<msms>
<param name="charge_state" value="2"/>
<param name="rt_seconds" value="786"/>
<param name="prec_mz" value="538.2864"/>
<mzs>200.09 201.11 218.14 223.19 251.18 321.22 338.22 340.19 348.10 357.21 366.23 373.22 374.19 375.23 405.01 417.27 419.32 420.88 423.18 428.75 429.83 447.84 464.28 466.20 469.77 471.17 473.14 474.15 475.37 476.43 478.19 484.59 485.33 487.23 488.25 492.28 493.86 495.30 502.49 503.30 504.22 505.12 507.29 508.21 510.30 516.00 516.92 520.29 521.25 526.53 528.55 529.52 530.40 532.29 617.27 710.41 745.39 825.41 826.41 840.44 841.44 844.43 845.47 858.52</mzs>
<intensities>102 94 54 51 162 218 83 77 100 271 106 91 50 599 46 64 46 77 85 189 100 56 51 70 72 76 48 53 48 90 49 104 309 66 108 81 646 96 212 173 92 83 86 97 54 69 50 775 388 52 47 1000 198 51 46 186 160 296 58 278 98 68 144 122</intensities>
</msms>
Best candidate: HLDHNKIQA (high)
Modifications: none
Matched intensity: 37%
Protein match: Biglycan (BGN, P21810)
Order not fixed by the main ion series: H4-N5
Identified fragments: p-H2O²⁺ (529.52); b8²⁺ (493.86); y7 (825.41); b7-H2O (840.44); y6 (710.41); b2 (251.18); b6 (745.39); b7 (858.52); b3 (366.23); y2-H2O (200.09); b3-H2O (348.10); a3 (338.22); y8²⁺ (469.77); y7 iso1 (826.41); y2 (218.14); a2 (223.19); b5 (617.27)

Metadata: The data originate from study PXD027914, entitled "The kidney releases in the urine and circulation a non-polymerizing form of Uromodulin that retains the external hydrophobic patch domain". The analysed material came from Homo sapiens. Cleaved with chymotrypsin. Precursors were fragmented using CID. Fragment tolerance: 0.5 m/z.